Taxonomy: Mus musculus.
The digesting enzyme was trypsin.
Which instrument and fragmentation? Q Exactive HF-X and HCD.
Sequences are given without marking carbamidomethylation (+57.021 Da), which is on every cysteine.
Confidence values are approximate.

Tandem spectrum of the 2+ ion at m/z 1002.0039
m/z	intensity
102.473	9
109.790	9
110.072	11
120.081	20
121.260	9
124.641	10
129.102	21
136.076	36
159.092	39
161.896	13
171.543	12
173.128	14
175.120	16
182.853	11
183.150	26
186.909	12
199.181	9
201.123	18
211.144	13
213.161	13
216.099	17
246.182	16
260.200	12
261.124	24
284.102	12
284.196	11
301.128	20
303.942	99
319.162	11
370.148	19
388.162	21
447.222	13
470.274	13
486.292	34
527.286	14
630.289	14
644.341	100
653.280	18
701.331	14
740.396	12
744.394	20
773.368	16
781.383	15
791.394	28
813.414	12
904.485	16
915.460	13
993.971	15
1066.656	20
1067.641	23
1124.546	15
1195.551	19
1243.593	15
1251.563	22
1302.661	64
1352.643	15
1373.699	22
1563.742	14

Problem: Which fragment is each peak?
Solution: immonium F (120.081); y1-H2O (129.102); immonium W (159.092); y2 (246.182); b2-NH3 (284.102); b2 (301.128); b3-H2O (370.148); b3 (388.162); b5 (630.289); y5 (644.341); b6 (701.331); y6 (791.394); y7 (904.485); b11-NH3 (1195.551); y11 (1302.661); y12 (1373.699)

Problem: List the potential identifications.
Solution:
1) WNSLEAPDSVLFPWDVK [0.99]

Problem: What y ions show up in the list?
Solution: y2, y5, y6, y7, y11 and y12.

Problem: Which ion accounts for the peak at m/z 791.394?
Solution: m/z 791.394 = y6; the last 6 residues (FPWDVK), charge 1+.

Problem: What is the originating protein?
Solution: Iron-responsive element-binding protein 2 (Ireb2, Q811J3), residues 698 to 714.